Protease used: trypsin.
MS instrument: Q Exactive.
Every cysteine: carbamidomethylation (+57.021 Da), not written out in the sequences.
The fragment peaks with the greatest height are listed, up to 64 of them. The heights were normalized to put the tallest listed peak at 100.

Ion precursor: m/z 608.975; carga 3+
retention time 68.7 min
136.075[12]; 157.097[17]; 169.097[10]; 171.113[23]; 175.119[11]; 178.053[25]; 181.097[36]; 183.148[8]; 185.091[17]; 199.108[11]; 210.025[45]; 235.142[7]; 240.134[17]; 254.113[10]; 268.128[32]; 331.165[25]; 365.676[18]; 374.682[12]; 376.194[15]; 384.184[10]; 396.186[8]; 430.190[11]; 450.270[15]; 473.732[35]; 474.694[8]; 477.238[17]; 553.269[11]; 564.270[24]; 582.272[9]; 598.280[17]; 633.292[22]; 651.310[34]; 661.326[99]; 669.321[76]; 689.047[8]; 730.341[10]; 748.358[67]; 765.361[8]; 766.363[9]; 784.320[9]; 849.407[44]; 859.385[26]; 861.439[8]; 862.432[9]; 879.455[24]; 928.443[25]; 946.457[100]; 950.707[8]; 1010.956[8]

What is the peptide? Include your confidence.
SPSTGPAAPIPTSPSTSGGR, very high

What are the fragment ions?
y1 +R = 175.119; y4 +SGG = 376.194; y5 +T = 477.238; y6 +S = 564.270; y7 +P = 661.326; y7++ = 331.165; y8 +S = 748.358; y8++ = 374.682; y9 +T = 849.407; y10 +P = 946.457; y10++ = 473.732; b2 +SP = 185.091; b5 +STG = 430.190; b7 +PA = 598.280; b8 +A = 669.321; b9 +P = 766.363; b10 +I = 879.455; y8-H2O = 730.341; y8-H2O++ = 365.676; y10-H2O = 928.443; b3-H2O = 254.113; b8-H2O = 651.310; b10-H2O = 861.439; a2 = 157.097; PA internal = 169.097; PT-CO internal = 171.113; PT-H2O internal = 181.097; PT internal = 199.108; PAA internal = 240.134; PAAPI internal = 450.270

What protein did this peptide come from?
dihydrolipoyllysine-residue acetyltransferase (ECC02_005820, A0A7J6Y4U5, Trypanosoma cruzi), residues 131 to 150 (other genes whose proteins hold it: 1).

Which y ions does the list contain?
y1, y4, y5, y6, y7, y8, y9 and y10.

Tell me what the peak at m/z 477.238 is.
The identity of the m/z 477.238 peak is y5: the last 5 residues (TSGGR), charge 1+.